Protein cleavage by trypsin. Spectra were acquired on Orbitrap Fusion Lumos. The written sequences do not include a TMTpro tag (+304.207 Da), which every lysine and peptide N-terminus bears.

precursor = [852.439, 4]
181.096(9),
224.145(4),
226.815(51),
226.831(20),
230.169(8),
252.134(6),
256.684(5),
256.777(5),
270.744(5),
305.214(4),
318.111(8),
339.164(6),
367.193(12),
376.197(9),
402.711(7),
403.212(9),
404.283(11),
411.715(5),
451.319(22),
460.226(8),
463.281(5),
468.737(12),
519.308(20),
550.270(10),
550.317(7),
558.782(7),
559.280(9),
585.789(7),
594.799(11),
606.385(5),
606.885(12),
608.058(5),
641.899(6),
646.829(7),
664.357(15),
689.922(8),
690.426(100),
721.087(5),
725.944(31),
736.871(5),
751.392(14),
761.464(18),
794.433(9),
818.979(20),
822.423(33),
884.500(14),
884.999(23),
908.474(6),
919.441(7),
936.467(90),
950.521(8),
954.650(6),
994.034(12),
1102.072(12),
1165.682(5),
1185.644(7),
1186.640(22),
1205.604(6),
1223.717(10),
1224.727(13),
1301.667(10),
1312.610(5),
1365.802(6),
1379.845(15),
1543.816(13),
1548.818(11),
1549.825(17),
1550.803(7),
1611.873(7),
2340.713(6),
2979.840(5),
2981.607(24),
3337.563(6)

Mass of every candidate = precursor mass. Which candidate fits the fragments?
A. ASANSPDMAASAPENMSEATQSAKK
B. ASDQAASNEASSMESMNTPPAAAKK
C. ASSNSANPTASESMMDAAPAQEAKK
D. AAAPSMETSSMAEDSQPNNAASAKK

Selected: C, ASSNSANPTASESMMDAAPAQEAKK. In terms of matched b and y ions, the counts are 3 for A, 4 for B, 17 for C and 3 for D.

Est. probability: 99%
Fragment annotation: tag ion = 305.214; MDA internal = 318.111; y1 = 451.319; b2 = 463.281; b3 = 550.317; y5²⁺ = 606.385; y6²⁺ = 641.899; b4 = 664.357; y7²⁺ = 690.426; y8²⁺ = 725.944; y23⁴⁺ = 736.871; b5 = 751.392; y9²⁺ = 761.464; a6 = 794.433; y10²⁺ = 818.979; b6 = 822.423; y11²⁺ = 884.500; y11²⁺ 13C = 884.999; a7 = 908.474; b7-NH3 = 919.441; b7 = 936.467; y3 = 954.650; b10 = 1205.604; y7 = 1379.845